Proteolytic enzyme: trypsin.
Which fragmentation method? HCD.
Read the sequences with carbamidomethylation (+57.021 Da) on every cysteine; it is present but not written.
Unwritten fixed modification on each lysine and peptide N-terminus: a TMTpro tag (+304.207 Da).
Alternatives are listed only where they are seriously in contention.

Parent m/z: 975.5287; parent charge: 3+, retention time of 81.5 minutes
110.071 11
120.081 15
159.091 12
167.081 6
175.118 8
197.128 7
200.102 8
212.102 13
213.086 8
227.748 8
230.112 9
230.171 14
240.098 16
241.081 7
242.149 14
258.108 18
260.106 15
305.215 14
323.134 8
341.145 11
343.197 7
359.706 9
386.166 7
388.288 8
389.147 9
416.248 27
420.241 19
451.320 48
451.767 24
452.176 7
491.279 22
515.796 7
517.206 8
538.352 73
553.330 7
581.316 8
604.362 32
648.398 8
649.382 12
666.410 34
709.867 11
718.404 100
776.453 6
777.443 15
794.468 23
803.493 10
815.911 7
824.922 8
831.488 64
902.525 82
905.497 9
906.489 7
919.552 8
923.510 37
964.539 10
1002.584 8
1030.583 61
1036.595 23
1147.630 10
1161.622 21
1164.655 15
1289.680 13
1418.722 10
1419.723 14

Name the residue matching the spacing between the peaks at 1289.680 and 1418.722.
For a gap of 129.042, the match is glutamate (E), with residue mass 129.043.

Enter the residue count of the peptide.
Residues: 20.

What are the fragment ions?
451.320 [y1] | 538.352 [y2] | 666.410 [y3] | 794.468 [y4] | 923.510 [y5] | 1036.595 [y6] | 1164.655 [y7] | 420.241 [b1] | 491.279 [b2] | 604.362 [b3] | 718.404 [b4] | 831.488 [b5] | 902.525 [b6] | 1030.583 [b7] | 1161.622 [b8] | 1289.680 [b9] | 1418.722 [b10] | 648.398 [y3-H2O] | 649.382 [y3-NH3] | 776.453 [y4-H2O] | 777.443 [y4-NH3] | 905.497 [y5-H2O] | 906.489 [y5-NH3] | 1147.630 [y7-NH3] | 803.493 [a5] | 1002.584 [a7] | 200.102 [internal AQ] | 212.102 [internal QT-H2O] | 230.112 [internal QT] | 240.098 [internal QE-H2O] | 242.149 [internal LQ] | 258.108 [internal QE] | 260.106 [internal QM] | 343.197 [internal QTL] | 386.166 [internal QEQ] | 389.147 [internal MQE] | 517.206 [internal QMQE] | 305.215 [whole tag] | 1419.723 [b10 M+1]

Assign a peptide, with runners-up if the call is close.
- DALNLAQMQEQTLQLEQQSK, 99%

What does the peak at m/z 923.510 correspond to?
Ion y5 is the peak at m/z 923.510: the last 5 residues (EQQSK), charge 1+.